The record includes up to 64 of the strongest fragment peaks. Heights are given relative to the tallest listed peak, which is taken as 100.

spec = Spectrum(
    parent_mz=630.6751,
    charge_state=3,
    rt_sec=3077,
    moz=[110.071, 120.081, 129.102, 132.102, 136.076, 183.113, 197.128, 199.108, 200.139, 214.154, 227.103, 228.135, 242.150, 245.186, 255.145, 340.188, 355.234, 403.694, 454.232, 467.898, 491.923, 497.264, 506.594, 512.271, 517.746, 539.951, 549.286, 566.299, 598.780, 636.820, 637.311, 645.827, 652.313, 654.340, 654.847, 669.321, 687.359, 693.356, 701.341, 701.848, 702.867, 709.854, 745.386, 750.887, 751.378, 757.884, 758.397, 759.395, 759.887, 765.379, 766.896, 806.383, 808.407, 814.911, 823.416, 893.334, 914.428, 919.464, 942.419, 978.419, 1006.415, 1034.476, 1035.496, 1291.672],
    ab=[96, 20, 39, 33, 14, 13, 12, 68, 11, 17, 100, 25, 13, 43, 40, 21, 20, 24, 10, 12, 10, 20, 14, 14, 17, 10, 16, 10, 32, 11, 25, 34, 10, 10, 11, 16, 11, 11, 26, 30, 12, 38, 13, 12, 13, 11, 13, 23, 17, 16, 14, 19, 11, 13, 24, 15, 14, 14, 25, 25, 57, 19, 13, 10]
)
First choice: PEINTNHLDKQQVQLL (near certain)
Molecular formula: C82H136N24O27
Calculated monoisotopic mass: 1889.0007 Da
Matched intensity: 55%
Taxon: Homo sapiens
Neutral mass: 1889.003 Da
Interpreted peaks: y1 = 132.10 | y2 = 245.19 | b2 = 227.10 | b3 = 340.19 | b4 = 454.23 | b6 = 669.32 | b7 = 806.38 | b7^2 = 403.69 | b8 = 919.46 | b9^2 = 517.75 | b11^2 = 645.83 | b12^2 = 709.85 | b13^2 = 759.40 | b14^2 = 823.42 | y3-H2O = 355.23 | b11-H2O^2 = 636.82 | b11-NH3^2 = 637.31 | b12-NH3^2 = 701.34 | b14-NH3^2 = 814.91 | a2 = 199.11 | int IN-CO = 200.14 | int QL-CO = 214.15 | int IN = 228.14 | int QL = 242.15 | imm. H = 110.07 | b12-NH3^2+i = 701.85

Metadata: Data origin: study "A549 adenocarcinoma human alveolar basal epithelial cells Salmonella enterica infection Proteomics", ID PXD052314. Species in the dataset: Escherichia coli and Homo sapiens. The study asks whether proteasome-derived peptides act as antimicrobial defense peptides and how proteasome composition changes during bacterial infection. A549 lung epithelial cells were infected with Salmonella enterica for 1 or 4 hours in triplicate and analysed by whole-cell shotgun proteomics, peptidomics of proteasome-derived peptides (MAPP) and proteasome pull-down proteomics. Protease treatment was omitted before the peptides were measured. Measured on Orbitrap Exploris 480 (HCD).